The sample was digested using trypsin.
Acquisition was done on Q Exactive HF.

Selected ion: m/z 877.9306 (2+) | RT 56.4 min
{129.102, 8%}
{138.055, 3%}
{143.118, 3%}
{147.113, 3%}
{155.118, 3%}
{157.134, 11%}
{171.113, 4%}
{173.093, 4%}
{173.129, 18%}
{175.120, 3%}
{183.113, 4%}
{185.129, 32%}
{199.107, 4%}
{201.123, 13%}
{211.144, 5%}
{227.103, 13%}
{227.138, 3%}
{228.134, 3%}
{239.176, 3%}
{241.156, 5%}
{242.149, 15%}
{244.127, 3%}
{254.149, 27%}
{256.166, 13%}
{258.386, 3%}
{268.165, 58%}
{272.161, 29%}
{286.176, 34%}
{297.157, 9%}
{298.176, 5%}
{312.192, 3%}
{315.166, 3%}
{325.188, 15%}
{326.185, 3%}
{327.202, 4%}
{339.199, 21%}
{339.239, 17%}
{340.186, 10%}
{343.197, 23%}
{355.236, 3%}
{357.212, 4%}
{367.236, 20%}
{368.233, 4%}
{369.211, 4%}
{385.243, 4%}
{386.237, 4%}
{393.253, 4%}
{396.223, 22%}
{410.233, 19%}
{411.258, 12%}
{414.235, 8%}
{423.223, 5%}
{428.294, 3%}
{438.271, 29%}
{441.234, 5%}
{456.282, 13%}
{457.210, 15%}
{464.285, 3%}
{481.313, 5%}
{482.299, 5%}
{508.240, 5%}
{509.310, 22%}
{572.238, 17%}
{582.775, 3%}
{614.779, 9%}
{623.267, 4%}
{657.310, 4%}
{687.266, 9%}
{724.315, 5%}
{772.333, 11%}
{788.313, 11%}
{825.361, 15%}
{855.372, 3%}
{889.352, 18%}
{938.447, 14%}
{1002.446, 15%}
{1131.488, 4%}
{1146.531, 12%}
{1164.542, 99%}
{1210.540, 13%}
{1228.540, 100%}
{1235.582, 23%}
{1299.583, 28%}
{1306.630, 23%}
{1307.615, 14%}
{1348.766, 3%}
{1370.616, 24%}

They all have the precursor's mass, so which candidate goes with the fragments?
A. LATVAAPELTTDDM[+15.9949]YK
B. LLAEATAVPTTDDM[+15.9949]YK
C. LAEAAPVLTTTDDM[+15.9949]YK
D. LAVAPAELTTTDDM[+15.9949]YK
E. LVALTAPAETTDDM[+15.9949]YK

A = LATVAAPELTTDDM[+15.9949]YK.

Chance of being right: 0.99
Interpreted peaks: {"y10": 1228.540, "y10-CH4SO": 1164.542, "b3-H2O": 268.165, "b3": 286.176, "b2": 185.129, "int(ATV)": 272.161, "b5-H2O": 438.271, "y11": 1299.583, "int(ATV-H2O)": 254.149, "y12": 1370.616, "int(ATVA)": 343.197, "y11-CH4SO": 1235.582, "b6-H2O": 509.310, "b4-H2O": 367.236, "int(TV-CO)": 173.129, "y4": 572.238, "y8": 1002.446, "int(VAA)": 242.149, "y3": 457.210, "y7-CH4SO": 825.361, "y8-CH4SO": 938.447, "int(PE)": 227.103, "b5": 456.282, "int(TV)": 201.123, "y10-H2O": 1210.540, "y6": 788.313, "a2": 157.134, "int(PEL)": 340.186, "y5": 687.266, "y10²⁺": 614.779, "y1-H2O": 129.102, "y4-CH4SO": 508.240, "y6-CH4SO": 724.315, "int(PELT)": 441.234, "int(AT)": 173.093, "int(PE-CO)": 199.107, "int(TV-H2O)": 183.113, "b4": 385.243, "int(VA)": 171.113, "y9": 1131.488, "int(PELTTD)": 657.310, "y5-CH4SO": 623.267, "y1": 147.113, "y10-CH4SO²⁺": 582.775, "int(VA-CO)": 143.118}